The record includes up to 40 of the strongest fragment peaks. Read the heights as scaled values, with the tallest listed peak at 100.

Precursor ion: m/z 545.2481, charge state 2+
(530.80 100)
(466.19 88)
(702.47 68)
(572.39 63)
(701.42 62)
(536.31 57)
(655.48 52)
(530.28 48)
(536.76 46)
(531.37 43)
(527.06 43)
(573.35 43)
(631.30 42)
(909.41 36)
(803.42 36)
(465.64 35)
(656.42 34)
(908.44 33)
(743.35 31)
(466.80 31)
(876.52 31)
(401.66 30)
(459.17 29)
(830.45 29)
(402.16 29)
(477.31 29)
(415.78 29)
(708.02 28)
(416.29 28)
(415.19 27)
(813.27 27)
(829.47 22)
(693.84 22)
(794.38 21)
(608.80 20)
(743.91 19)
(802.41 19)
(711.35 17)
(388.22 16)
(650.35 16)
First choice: IYPEQYNY, 65%
Observed mass: 1088.482 Da
Peaks accounted for:
- 459.17: y3
- 813.27: y6
- 631.30: b5
- 794.38: b6
- 908.44: b7
- 536.31: p-H2O^2

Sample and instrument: Sample: Saccharomyces cerevisiae. Recorded for this sample: material: Rad3-protein A immunoprecipitate (TFIIH) from whole-cell extract; medium: CSM minus leucine; extract: IgG pull-down, TEV elution, trypsin digest. The peptides come from proteins digested with trypsin. Instrument: Orbitrap Eclipse. Expect fragment mass errors of up to 0.5 m/z.